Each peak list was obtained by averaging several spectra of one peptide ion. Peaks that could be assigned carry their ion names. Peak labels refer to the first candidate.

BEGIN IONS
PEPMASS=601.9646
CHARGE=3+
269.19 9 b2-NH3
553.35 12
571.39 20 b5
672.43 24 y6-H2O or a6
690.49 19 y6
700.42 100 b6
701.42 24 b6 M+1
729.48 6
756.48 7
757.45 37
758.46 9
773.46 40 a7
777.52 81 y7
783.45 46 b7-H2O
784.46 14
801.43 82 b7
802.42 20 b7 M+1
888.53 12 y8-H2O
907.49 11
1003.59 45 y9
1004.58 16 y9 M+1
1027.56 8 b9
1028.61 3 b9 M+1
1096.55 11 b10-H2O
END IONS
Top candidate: ERIDGETPESVALMEK, probability 90%
Modifications: none | Bond coverage: 5 of 15 | Residues whose order the peaks leave open: E1-G5, P8-E9, V11-K16

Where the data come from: In terms of species, the sample is from Zea mays. Fragmentation was done with HCD. The fragment scans are low resolution (about ±0.5 m/z).